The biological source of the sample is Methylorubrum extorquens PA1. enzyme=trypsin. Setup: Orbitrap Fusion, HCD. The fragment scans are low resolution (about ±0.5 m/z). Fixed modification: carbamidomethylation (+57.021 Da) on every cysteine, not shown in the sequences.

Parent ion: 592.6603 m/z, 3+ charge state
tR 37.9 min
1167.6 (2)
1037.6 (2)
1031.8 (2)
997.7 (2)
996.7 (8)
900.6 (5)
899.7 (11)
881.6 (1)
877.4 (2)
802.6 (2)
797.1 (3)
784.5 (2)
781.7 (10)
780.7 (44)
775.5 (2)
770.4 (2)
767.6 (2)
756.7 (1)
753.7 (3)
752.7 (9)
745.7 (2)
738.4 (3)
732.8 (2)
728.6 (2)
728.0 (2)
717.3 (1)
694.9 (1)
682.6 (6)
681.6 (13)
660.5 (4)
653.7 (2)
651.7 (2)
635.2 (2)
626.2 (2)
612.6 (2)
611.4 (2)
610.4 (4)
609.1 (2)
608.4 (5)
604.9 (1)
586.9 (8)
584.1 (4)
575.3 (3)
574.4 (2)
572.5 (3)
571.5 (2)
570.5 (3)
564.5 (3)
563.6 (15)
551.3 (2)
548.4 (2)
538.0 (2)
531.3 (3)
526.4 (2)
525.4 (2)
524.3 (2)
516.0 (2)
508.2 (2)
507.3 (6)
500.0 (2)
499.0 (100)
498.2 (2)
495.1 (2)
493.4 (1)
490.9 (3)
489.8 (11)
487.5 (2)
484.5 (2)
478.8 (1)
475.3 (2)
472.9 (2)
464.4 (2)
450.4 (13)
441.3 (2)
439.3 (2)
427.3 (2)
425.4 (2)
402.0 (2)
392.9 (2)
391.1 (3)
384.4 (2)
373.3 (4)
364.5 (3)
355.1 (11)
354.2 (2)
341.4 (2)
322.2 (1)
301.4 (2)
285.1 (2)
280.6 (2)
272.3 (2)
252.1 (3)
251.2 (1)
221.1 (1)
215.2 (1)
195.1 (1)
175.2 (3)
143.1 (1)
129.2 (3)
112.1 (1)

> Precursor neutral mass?
Computed: 1774.959 Da. Method: (m/z − 1.00728) × 3.

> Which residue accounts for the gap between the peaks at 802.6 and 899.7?
The difference is 97.1, which corresponds to proline (P), residue mass 97.1.

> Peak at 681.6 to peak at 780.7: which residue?
A gap of 99.1 fits valine (V), residue mass 99.1.

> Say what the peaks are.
[(175.2, "y1"), (450.4, "y4"), (507.3, "y5"), (608.4, "y6"), (745.7, "y7"), (802.6, "y8"), (899.7, "y9"), (996.7, "y10"), (499.0, "y10++"), (548.4, "y11++"), (584.1, "y12++"), (301.4, "b3"), (681.6, "b7"), (341.4, "b7++"), (780.7, "b8"), (439.3, "b9++"), (1031.8, "b11"), (489.8, "y10-H2O++"), (752.7, "a8"), (508.2, "y5 isotope"), (682.6, "b7 isotope"), (781.7, "b8 isotope"), (900.6, "y9 isotope"), (997.7, "y10 isotope")]

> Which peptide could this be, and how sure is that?
SGRPVIAVPPGHTGFAGR
Reliability: firm, 99%